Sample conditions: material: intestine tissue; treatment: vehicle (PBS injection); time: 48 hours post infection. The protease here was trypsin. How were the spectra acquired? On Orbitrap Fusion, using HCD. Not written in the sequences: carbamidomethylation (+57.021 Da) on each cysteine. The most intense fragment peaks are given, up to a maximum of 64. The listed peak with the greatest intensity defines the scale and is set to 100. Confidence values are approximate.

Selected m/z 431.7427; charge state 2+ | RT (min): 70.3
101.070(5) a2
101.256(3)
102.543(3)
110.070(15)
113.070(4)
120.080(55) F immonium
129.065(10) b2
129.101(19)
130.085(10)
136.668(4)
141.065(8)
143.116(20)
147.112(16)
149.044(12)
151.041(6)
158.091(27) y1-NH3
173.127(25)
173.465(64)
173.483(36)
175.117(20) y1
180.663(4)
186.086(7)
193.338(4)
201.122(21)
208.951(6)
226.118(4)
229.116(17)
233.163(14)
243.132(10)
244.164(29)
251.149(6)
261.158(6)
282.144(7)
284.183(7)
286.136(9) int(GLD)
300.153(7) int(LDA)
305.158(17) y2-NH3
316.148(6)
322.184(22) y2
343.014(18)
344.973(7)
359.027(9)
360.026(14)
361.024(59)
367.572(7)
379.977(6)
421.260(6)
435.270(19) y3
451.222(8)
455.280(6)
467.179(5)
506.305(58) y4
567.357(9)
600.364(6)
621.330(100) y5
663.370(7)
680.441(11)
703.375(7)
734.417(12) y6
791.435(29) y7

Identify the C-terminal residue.
Arginine [R].

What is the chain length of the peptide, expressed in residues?
Peptide length = 8 residues.

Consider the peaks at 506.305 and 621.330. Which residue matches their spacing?
Delta = 115.025; match: aspartate (D) (residue mass 115.027).

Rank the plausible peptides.
AGLDALFR
Confidence in the match: 0.99

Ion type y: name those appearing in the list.
y1, y2, y3, y4, y5, y6 and y7.

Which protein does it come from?
26S proteasome non-ATPase regulatory subunit 5 (H4Q32_019733, A0ABQ8LLT5), residues 157 to 164 (not unique: other genes encoding it, 1).